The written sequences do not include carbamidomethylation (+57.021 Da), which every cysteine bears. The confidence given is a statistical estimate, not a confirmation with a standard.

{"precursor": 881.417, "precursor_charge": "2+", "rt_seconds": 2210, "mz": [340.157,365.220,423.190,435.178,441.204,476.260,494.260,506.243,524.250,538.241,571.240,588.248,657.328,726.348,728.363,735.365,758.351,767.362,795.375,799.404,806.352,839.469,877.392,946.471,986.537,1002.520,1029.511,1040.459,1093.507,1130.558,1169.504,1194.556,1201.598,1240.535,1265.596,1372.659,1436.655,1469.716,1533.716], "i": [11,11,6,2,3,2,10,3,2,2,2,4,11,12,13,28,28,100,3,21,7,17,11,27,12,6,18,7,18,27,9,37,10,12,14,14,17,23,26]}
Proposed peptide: EVPGNATM(ox)FAAYEAFK
Confidence: 99%
Chemical formula: C80H116N18O25S | Calculated monoisotopic mass: 1760.8080 Da | Backbone bonds with an ion: 11 of 15 | Observed mass: 1760.819 Da | Order not shown by the fragments: E1-V2, G4-N5, A14-K16
Fragment matches: y3 = 365.220 | y4 = 494.260 | y5 = 657.328 | y6 = 728.363 | y7 = 799.404 | y8 = 946.471 | y9 = 1093.507 | y10 = 1194.556 | y11 = 1265.596 | y13 = 1436.655 | y14 = 1533.716 | y14^2+ = 767.362 | y9-64 = 1029.511 | y10-64 = 1130.558 | y11-64 = 1201.598 | y13-64 = 1372.659 | y14-64 = 1469.716 | y14-64^2+ = 735.365 | y14-18^2+ = 758.351 | int. PGNATM(ox) = 588.248

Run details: The sample was obtained from Arabidopsis thaliana. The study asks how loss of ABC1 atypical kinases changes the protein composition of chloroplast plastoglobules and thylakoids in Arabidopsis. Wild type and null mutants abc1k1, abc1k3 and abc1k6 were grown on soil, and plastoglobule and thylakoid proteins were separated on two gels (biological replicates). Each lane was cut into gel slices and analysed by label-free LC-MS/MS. The sample: strain: Col-0; time: 2.5 weeks growth; medium: soil, 16 hour photoperiod. The sample was digested using trypsin. Measured on Q Exactive.